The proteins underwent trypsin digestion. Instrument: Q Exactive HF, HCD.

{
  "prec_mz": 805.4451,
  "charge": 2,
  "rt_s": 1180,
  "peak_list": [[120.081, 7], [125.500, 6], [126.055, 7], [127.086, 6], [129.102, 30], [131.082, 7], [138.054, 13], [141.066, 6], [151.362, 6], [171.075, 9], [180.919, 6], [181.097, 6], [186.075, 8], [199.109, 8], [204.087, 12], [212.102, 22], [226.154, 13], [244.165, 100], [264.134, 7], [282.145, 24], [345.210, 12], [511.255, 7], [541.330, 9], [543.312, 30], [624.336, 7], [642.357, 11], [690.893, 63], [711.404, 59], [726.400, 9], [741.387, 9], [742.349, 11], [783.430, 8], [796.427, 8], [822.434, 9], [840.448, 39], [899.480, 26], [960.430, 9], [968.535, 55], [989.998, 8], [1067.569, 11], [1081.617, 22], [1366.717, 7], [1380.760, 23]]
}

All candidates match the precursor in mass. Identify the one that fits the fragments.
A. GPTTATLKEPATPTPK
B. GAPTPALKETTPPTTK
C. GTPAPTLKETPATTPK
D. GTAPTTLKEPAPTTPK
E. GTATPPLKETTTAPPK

Chosen: D (GTAPTTLKEPAPTTPK).

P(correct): 99%
Assigned peaks:
  129.102 y1-18
  131.082 a2
  141.066 b2-18
  181.097 int. PT-18
  199.109 int. PT
  212.102 b3-18
  226.154 y2-18
  244.165 y2
  345.210 y3
  511.255 b6-18
  541.330 int. PTTLK
  543.312 y5
  624.336 b7-18
  642.357 b7
  690.893 y13^2
  711.404 y7
  726.400 y14^2
  796.427 parent-18^2
  822.434 y8-18
  840.448 y8
  899.480 b9
  968.535 y9
  1067.569 b11
  1081.617 y10
  1366.717 b14
  1380.760 y13